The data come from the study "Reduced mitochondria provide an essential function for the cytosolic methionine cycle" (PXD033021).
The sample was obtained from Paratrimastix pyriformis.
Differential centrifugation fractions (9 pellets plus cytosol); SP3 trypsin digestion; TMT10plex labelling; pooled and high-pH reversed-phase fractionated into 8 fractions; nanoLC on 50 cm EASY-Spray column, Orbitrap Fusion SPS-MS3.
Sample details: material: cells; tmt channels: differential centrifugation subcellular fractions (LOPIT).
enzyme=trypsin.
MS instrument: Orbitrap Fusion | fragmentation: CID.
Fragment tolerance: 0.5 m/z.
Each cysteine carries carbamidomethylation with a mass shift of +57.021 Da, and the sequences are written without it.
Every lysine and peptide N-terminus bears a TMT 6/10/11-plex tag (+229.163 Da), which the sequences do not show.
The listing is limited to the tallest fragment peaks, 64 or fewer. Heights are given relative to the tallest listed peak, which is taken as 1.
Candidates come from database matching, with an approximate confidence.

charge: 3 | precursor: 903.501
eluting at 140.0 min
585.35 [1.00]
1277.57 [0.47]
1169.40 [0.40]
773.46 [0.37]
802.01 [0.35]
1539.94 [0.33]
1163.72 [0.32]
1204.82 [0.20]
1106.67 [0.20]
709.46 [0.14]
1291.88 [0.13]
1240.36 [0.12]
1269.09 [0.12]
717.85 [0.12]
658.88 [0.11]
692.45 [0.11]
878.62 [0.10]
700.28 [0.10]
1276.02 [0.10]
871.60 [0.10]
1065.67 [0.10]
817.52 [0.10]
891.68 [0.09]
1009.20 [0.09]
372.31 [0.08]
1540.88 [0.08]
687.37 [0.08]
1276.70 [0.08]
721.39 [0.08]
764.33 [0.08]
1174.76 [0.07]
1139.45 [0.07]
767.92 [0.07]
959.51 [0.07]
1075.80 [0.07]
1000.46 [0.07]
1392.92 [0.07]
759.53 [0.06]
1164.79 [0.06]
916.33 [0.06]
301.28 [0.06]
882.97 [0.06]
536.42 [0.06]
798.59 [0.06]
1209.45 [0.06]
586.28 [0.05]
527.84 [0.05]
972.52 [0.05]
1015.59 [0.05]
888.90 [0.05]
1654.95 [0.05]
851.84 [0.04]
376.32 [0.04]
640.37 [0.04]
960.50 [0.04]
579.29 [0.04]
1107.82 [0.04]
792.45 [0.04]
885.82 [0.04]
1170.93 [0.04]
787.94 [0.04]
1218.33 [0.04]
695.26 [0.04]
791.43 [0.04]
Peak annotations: 301.28 [b1], 372.31 [b2], 527.84 [b6++], 579.29 [y5], 585.35 [b7++], 658.88 [b8++], 692.45 [y6], 709.46 [b9++], 773.46 [b10++], 791.43 [y7], 802.01 [b11++], 878.62 [y8], 916.33 [b13++], 959.51 [b14++], 1009.20 [b15++], 1065.67 [b16++], 1106.67 [y10], 1107.82 [y10 M+1], 1139.45 [b17++], 1163.72 [y11], 1164.79 [y11 M+1], 1169.40 [y19++], 1174.76 [b18++], 1204.82 [y20++], 1209.45 [b19-H2O++], 1218.33 [b19++], 1291.88 [y12], 1392.92 [y13], 1539.94 [y14], 1540.88 [y14 M+1], 1654.95 [y15]
Proposed peptides:
1. AAPVKEDFTQGPMSVLFASVR, firm
Modifications: only the fixed ones; Chemical formula: C117[13C]8H200N28[15N]2O34S; Monoisotopic mass: 2707.4773 Da; Intensity explained: 65%; Precursor neutral mass: 2707.481 Da